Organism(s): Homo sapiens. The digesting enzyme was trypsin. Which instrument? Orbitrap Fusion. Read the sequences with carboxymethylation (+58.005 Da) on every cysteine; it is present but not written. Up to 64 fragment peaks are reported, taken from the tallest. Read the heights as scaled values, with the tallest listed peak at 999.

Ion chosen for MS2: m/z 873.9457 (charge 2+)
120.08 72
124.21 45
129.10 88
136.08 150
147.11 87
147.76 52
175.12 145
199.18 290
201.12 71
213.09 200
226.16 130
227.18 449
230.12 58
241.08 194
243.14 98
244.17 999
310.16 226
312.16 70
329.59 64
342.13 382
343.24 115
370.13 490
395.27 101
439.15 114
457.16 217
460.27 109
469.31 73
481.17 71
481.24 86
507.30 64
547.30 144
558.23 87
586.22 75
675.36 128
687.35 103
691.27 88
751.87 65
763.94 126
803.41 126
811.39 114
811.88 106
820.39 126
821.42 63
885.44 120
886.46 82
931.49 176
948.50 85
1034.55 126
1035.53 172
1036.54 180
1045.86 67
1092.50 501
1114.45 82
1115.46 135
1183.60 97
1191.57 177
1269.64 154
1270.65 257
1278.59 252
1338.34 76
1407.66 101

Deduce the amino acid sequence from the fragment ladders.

Precursor neutral mass is 1745.877 Da (m/z 873.9457, charge state 2+).

From a start of water plus a proton (19.018), the y ions read from the C-terminal end:
y1 175.12: +156.10 = R
y3 460.27: +285.15 = a mass that would fit E + R, or V + W
y4 547.30: +87.03 = S
y5 675.36: +128.06 = Q
y6 803.41: +128.05 = Q
y7 931.49: +128.08 = Q
y8 1092.50: +161.01 = C(+58.01)
y9 1191.57: +99.07 = V
y10 1278.59: +87.02 = S
Last y -> MH+ (whole peptide): 468.29 = a gap of unknown composition

b series, N-terminal end first, starting from the mass of a proton (1.007):
b2 227.18: +226.17 = tentatively L/I + L/I
b4 469.31: +242.13 = a mass that would fit E + L/I, or K + N

Reading, N- to C-terminus: [226.17 Da][242.13 Da]SVCQQQS[285.15 Da]R (unresolved stretches are given as masses).

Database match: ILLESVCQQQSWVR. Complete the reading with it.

IL accounts for the 226.17 gap (calc. 226.168).
LE accounts for the 242.13 gap (calc. 242.127).
WV accounts for the 285.15 gap (calc. 285.148).
Whole peptide: calculated 1745.877 Da, measured 1745.877.

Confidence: 99%
Fragment annotation:
ion	m/z
y1	175.12
y3	460.27
y4	547.30
y5	675.36
y6	803.41
y7	931.49
y8	1092.50
y9	1191.57
y10	1278.59
y11	1407.66
b2	227.18
b4	469.31
y12-H2O++	751.87
b11-H2O	1269.64
a2	199.18